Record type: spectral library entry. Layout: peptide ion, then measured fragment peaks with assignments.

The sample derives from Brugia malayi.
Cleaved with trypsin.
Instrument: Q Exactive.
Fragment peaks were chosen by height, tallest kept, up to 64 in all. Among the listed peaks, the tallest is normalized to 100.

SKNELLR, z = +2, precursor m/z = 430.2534
102.06 (3) (imm(E))
110.07 (2)
111.09 (1)
112.09 (3) (imm(R-NH3))
115.09 (2)
116.07 (3)
120.08 (2)
127.09 (1)
129.10 (100)
130.06 (2)
130.09 (1)
130.10 (1)
136.08 (1)
139.09 (2)
147.11 (2)
153.10 (1)
156.11 (3)
158.09 (4) (y1-NH3)
163.09 (2)
169.13 (2)
171.11 (3)
175.12 (20) (y1)
181.10 (2)
197.13 (2)
198.12 (5) (b2-H2O)
199.11 (2) (b2-NH3)
199.18 (2) (int(LL-CO))
208.11 (1)
208.95 (2)
215.14 (2)
216.10 (4) (int(NE-CO))
216.13 (16) (b2)
222.64 (1)
226.08 (1) (int(NE-H2O))
226.12 (3)
227.17 (1) (int(LL))
244.09 (11) (int(NE))
248.16 (3)
254.11 (2)
271.14 (1)
271.18 (6) (y2-NH3)
288.20 (6) (y2)
313.15 (1) (b3-NH3)
330.18 (2) (b3)
357.18 (5) (int(NEL))
360.03 (2)
378.22 (2) (y6-NH3^2+)
384.26 (2) (y3-NH3)
386.74 (6) (y6^2+)
392.22 (6)
401.29 (10) (y3)
421.25 (2) (p-H2O^2+)
421.74 (3) (p-NH3^2+)
444.28 (4)
512.32 (2) (y4-H2O)
530.33 (13) (y4)
540.31 (1)
572.30 (1) (b5)
626.36 (1) (y5-H2O)
627.34 (6) (y5-NH3)
644.37 (70) (y5)
655.34 (1)
727.30 (2)
783.43 (2)
Reliability: confident

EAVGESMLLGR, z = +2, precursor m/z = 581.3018
102.05 (35) (a1)
112.09 (10) (imm(R-NH3))
116.07 (8)
118.09 (9)
120.08 (7)
129.07 (8)
129.10 (12)
136.07 (13)
143.12 (8) (int(AV-CO))
155.08 (18)
158.09 (15) (y1-NH3)
159.08 (8) (int(GE-CO))
171.11 (7) (int(AV))
173.09 (44) (a2)
175.12 (52) (y1)
183.08 (17) (b2-H2O)
185.16 (100)
187.07 (20) (int(GE))
197.13 (13)
201.09 (54) (b2)
201.12 (12)
213.16 (55)
215.11 (6) (y2-NH3)
215.14 (14)
217.15 (11)
219.08 (7) (int(SM))
225.12 (8)
229.12 (15)
229.13 (6)
232.14 (24) (y2)
241.08 (9)
243.13 (11)
245.15 (6)
251.10 (7)
254.15 (6)
259.09 (13)
274.10 (16) (int(GES))
282.14 (13) (b3-H2O)
286.14 (7) (int(VGE))
288.20 (13)
300.15 (6) (b3)
332.16 (7) (int(SML))
339.16 (8) (b4-H2O)
342.20 (9)
345.22 (19) (y3)
417.24 (7)
458.31 (18) (y4)
546.29 (13)
589.34 (13) (y5)
600.29 (7)
675.33 (20)
676.38 (47) (y6)
788.42 (12)
801.37 (9)
805.42 (16) (y7)
820.40 (10)
844.43 (7) (y8-H2O)
862.44 (83) (y8)
915.44 (9)
917.46 (20)
931.43 (8)
949.44 (31)
961.51 (18) (y9)
1048.50 (7)
Reliability: confident

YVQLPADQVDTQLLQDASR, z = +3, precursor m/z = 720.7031
101.07 (82) (imm(Q))
104.05 (14)
110.07 (12)
112.09 (9) (imm(R-NH3))
116.07 (15)
119.08 (11)
120.08 (39)
129.07 (12)
129.10 (22)
130.09 (10)
136.08 (100) (imm(Y))
141.10 (23) (int(PA-CO))
147.11 (16)
155.08 (15)
158.09 (24) (y1-NH3)
159.08 (11) (int(AS))
169.10 (29) (int(PA))
172.12 (24)
175.12 (44) (y1)
183.11 (10)
187.07 (9) (int(AD))
196.14 (10)
197.13 (30)
199.07 (18)
201.12 (9)
211.11 (12)
214.15 (12) (int(QL-CO))
217.14 (58)
226.08 (10)
228.13 (13) (int(VQ))
229.12 (9)
230.11 (13) (int(TQ))
233.13 (14)
235.14 (75) (a2)
242.15 (27) (int(QL))
244.09 (25) (int(DQ))
245.13 (23) (b2-H2O)
263.14 (42) (b2)
284.12 (40) (int(PAD))
301.15 (16)
316.16 (9) (y3-NH3)
333.19 (44) (y3)
391.20 (56) (b3)
412.18 (39) (int(PADQ))
448.21 (34) (y4)
504.28 (17) (b4)
511.25 (11) (int(PADQV))
576.27 (31) (y5)
627.80 (16)
672.37 (9) (b6)
689.36 (56) (y6)
724.36 (37)
802.44 (34) (y7)
820.40 (10) (y15-NH3^2+)
828.91 (18) (y15^2+)
837.37 (9)
1031.54 (15) (y9)
1088.54 (9)
1097.47 (12)
1146.57 (10) (y10)
1147.57 (11) (y10 isotope)
1161.56 (10)
1196.54 (23)
1320.63 (9)
Reliability: confident

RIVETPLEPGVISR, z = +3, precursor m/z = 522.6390
102.06 (41) (imm(E))
104.05 (5)
110.07 (35)
112.09 (10) (imm(R-NH3))
115.09 (7)
116.07 (6)
120.08 (31)
127.09 (8) (b2-NH3^2+)
129.10 (17) (int(GV-CO))
136.08 (39)
155.08 (39) (int(PG))
157.10 (5) (int(GV))
158.09 (11) (y1-NH3)
167.08 (5)
175.12 (33) (y1)
183.15 (15) (int(PL-CO))
185.09 (18)
201.09 (8)
201.12 (5) (int(IS))
202.08 (20)
209.09 (6)
211.14 (9) (int(PL))
213.09 (18)
225.17 (18)
226.15 (6)
245.12 (12) (y2-NH3)
253.16 (7) (b2-NH3)
254.15 (19) (int(PGV))
262.15 (7) (y2)
270.11 (12)
299.06 (5)
301.06 (10)
314.69 (57) (y6^2+)
333.12 (8)
339.70 (7) (b6-H2O^2+)
340.19 (7) (int(PLE))
341.18 (5)
348.70 (8) (b6^2+)
375.23 (16) (y3)
379.21 (8)
399.21 (5)
466.24 (33)
470.31 (8) (a4)
474.30 (7) (y4)
498.30 (21) (b4)
503.23 (5)
531.32 (32) (y5)
555.32 (8)
571.35 (11) (a5)
579.32 (11)
581.34 (24) (b5-H2O)
595.80 (16)
599.35 (52) (b5)
628.38 (100) (y6)
650.36 (9)
675.35 (5)
739.41 (6) (y7-H2O)
757.42 (9) (y7)
765.39 (13)
781.49 (20) (a7)
809.49 (27) (b7)
822.42 (7)
910.53 (10) (a8)
938.53 (32) (b8)
Reliability: confident